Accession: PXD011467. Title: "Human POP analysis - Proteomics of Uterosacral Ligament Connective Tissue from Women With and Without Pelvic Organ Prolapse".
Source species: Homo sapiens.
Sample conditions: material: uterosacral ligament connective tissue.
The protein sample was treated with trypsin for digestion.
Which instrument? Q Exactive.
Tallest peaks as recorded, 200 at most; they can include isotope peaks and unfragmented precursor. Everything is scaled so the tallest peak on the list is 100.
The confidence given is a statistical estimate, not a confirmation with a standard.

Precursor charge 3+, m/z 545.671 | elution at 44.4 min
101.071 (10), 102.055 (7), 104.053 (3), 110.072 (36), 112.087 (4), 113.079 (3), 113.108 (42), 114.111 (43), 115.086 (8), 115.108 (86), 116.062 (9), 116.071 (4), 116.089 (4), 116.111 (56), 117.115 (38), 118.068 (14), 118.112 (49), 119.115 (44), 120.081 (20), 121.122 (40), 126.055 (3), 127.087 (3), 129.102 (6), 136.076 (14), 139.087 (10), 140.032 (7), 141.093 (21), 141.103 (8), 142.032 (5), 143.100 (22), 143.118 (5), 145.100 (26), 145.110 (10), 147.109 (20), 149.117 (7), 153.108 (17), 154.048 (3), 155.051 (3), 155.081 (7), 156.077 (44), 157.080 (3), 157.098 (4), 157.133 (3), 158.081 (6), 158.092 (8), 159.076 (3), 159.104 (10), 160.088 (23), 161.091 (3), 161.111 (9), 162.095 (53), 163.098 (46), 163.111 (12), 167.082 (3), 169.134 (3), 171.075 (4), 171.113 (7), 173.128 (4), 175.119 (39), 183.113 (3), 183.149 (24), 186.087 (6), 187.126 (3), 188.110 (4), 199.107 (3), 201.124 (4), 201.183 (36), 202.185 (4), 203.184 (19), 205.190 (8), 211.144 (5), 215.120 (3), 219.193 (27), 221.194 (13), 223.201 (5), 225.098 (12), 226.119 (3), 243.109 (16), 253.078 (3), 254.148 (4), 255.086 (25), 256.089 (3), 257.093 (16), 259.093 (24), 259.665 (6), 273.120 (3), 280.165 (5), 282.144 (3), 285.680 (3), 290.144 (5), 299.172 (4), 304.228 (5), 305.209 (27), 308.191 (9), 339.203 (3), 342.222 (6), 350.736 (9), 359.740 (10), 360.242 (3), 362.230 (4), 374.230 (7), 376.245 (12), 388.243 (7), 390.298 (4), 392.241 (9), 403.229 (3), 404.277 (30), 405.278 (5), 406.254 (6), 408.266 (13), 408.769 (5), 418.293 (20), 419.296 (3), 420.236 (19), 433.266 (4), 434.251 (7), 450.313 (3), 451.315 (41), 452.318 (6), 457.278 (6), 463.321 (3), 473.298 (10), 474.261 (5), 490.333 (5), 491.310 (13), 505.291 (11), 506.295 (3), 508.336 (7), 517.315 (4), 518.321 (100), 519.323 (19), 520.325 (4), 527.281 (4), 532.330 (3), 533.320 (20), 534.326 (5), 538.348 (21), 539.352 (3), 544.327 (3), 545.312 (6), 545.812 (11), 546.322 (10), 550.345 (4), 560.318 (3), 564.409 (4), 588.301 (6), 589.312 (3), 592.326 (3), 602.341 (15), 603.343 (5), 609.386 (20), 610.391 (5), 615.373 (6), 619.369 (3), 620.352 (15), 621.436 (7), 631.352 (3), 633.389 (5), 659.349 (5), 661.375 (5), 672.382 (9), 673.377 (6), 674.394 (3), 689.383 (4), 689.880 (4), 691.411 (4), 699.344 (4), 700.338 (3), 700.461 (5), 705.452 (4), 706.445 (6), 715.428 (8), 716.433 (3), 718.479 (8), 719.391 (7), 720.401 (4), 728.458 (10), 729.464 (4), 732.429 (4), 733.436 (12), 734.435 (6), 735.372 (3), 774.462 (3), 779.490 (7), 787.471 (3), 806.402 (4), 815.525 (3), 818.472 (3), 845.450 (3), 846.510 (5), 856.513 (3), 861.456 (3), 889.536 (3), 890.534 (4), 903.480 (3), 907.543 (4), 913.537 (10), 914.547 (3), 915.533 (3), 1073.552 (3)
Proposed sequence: [iTRAQ8plex]-VNPIQGLASK[iTRAQ8plex] - 99%
Formula: C59[13C]14H127N19[15N]2O20; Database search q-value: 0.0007; Species: Homo sapiens; Measured neutral mass: 1633.991 Da; Order taken from the database: none
Assignments:
b2: 518.321
tag reporter: 115.108
tag reporter: 116.111
tag reporter: 118.112
tag reporter: 119.115
tag reporter: 114.111
tag reporter: 113.108
y1: 451.315
tag reporter: 121.122
tag reporter: 117.115
b1: 404.277
tag ion: 305.209
y2: 538.348
y3: 609.386
b2 M+1: 519.323
Q immonium: 101.071
b6: 913.537
b4: 728.458
y5: 779.490
b3: 615.373
y1 M+1: 452.318
a4: 700.461
y3 M+1: 610.391
b1 M+1: 405.278
y8-18^2: 550.345
b2 M+2: 520.325
b4 M+1: 729.464
y6: 907.543
b6 M+1: 914.547
y6-18: 889.536
y2 M+1: 539.352
b5: 856.513